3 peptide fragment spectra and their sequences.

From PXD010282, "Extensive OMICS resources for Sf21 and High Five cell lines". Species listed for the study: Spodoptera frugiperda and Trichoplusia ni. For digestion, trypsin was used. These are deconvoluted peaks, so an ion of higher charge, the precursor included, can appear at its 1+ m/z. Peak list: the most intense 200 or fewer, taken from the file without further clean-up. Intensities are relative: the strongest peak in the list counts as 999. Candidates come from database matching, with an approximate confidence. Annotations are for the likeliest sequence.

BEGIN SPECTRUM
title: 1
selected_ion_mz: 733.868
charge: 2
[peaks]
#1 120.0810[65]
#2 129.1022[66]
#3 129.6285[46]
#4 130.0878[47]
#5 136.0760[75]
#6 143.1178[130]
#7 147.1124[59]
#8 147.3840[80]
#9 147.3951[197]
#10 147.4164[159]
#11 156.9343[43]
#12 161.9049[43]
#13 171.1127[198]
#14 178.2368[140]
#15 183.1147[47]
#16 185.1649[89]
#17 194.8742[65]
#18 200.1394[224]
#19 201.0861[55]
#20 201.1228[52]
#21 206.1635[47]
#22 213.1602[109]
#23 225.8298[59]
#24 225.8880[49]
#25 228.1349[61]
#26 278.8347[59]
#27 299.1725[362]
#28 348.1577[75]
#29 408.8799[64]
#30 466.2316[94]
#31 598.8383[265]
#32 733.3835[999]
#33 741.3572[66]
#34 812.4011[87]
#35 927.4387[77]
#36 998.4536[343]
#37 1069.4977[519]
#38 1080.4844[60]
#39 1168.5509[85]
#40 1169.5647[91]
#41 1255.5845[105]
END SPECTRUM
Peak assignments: imm F 120.08; y1-H2O 129.10; y1-NH3 130.09; a2 143.12; y1 147.11; b2 171.11; internal-VQ-CO 200.14; internal-VQ 228.13; b3 299.17; y2-NH3 348.16; y3 466.23; y5 741.36; y6 812.40; y7 927.44; y8 998.45; y9 1069.50; y10 1168.55
Candidate sequences:
- AVQVAADAFQTW[Dioxidation]K (confidence 0.90)
Mods: dioxidation on W12
Formula: C66H99N17O21
Protein: Succinate-semialdehyde dehydrogenase, mitochondrial (LOC113497954, A0A7E5VZ48)
Organism: Trichoplusia ni

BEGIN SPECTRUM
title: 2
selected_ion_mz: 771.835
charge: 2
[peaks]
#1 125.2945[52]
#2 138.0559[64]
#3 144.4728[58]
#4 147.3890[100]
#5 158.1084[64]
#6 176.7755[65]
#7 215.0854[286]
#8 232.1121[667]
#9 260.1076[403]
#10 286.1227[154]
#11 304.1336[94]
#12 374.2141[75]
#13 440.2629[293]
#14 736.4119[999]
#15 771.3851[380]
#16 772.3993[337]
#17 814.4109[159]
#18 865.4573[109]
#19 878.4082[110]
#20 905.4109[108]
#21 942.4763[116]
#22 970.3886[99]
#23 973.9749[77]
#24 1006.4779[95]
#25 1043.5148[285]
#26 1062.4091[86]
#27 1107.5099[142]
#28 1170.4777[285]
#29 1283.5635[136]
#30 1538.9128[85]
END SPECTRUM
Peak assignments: b2-H2O 215.09; b3-H2O 286.12; b3 304.13; y4 374.21; y8-CH4SO 814.41; y8 878.41; y9 1006.48; y10-CH4SO 1043.51; y10 1107.51
Candidate sequences:
- MTAMTQEEM[Oxidation]VAGAR isolated at M+1 (confidence 0.85)
Mods: oxidation on M9
Formula: C60H104N18O23S3

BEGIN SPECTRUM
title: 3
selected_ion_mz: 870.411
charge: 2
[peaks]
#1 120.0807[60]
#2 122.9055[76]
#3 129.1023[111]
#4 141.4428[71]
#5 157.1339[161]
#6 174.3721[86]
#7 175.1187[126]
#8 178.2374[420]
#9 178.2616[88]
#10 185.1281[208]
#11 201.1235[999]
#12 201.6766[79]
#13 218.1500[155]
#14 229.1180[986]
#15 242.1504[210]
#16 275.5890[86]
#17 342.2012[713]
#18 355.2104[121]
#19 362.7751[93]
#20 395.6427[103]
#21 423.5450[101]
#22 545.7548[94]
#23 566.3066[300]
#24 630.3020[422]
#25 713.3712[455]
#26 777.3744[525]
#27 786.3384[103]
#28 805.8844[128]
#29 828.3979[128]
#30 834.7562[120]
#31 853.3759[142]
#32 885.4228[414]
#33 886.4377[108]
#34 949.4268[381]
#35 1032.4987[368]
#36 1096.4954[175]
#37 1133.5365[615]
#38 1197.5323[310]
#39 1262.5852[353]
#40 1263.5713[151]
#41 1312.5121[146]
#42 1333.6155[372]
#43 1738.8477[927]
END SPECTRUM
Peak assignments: imm F 120.08; y1 175.12; a2 201.12; b2 229.12; b3 342.20; y3-CH4SO 355.21; y5-CH4SO 566.31; y5 630.30; y6-CH4SO 713.37; y6 777.37; y7-CH4SO 828.40; y8-CH4SO 885.42; y8 949.43; y9 1096.50; y10-CH4SO 1133.54; y10 1197.53; y11-CH4SO 1262.59; y12-CH4SO 1333.62
Candidate sequences:
- DILAETFGDFPNPM[Oxidation]R isolated at M+1 (confidence 0.90)
Mods: oxidation on M14
Formula: C77H115N19O25S